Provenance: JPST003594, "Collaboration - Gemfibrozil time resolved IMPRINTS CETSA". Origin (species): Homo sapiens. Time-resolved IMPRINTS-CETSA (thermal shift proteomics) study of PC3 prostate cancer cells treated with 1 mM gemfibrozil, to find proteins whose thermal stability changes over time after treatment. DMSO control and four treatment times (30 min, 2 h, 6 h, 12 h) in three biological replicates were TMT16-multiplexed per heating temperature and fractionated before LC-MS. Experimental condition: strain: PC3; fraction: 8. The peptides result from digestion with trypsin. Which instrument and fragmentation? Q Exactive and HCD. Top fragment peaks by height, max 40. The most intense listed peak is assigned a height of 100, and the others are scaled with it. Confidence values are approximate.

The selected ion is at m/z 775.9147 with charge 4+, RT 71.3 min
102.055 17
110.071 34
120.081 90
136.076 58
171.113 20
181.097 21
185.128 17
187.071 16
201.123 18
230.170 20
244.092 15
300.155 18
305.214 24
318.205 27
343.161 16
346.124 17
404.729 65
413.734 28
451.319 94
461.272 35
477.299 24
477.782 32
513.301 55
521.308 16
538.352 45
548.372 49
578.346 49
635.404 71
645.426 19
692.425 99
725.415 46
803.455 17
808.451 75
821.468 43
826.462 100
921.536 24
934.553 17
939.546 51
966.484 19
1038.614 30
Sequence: [TMTpro]-TATFTIVTEDAGEGGLDLAIEGPSK[TMTpro]
Confidence: fairly high
Alternative assignments: -
Molecular formula: C124[13C]14H224N28[15N]4O47
Calculated mass: 3099.6473 Da
Precursor error: -5.7 ppm
Share of listed intensity explained: 73%
Bonds covered: 12 of 24
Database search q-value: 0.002
Peak labels:
imm. E	102.055
imm. F	120.081
GL internal	171.113
LA internal	185.128
DA internal	187.071
VT internal	201.123
DAG internal	244.092
DLA internal	300.155
tag ion	305.214
y3++	318.205
GGLD internal	343.161
TED internal	346.124
y1+	451.319
FTIV internal	461.272
b2+	477.299
y2+	538.352
b3+	578.346
y3+	635.404
y4+	692.425
b4+	725.415
y5-H2O+	803.455
b5-H2O+	808.451
y5+	821.468
b5+	826.462
b6-H2O+	921.536
y6+	934.553
b6+	939.546
b7+	1038.614